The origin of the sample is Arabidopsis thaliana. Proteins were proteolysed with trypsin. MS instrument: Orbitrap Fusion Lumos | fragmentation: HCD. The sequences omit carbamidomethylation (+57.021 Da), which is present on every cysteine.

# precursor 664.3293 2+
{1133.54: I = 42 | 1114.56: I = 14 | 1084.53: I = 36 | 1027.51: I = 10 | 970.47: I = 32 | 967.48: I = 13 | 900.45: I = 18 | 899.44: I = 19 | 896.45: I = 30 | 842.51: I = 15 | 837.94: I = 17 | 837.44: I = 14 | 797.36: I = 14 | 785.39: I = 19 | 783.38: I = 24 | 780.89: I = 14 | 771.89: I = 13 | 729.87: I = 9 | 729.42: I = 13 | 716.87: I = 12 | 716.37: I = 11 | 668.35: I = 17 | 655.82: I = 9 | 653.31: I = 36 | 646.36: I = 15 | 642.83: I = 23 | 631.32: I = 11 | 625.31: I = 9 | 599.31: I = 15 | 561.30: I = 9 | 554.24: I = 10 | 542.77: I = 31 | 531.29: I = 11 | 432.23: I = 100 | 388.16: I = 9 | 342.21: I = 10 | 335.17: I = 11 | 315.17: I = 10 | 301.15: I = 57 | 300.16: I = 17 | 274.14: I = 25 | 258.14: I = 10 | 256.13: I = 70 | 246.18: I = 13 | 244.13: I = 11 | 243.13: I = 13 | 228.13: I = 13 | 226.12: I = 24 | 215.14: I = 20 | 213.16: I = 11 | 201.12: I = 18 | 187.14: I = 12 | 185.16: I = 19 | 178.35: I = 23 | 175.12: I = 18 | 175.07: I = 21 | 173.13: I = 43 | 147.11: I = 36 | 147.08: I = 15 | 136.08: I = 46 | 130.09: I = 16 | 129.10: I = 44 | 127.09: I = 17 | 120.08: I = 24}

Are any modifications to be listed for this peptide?
Yes. Modification list: carbamylation on the N-terminus.

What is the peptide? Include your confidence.
[+43.0058]-SIGMIDHVPGMK
Estimated confidence: probable, 90%

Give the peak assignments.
{"y4": 432.23, "b3": 301.15, "y1-H2O": 129.10, "y1": 147.11, "y10": 1084.53, "y10^2": 542.77, "b2-H2O": 226.12, "y7": 783.38, "y6": 668.35, "y1-NH3": 130.09, "y11^2": 599.31, "b7": 797.36, "b2": 244.13, "y3": 335.17, "y5": 531.29, "y9": 1027.51, "parent-NH3^2": 655.82}

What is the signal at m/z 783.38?
m/z 783.38 is due to y7, that is, the last 7 residues (DHVPGMK), charge 1+.

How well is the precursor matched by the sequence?
The calculated value is m/z 664.3285, and the resulting error is +1.2 ppm.

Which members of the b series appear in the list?
b2, b3 and b7.

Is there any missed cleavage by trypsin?
No missed cleavages.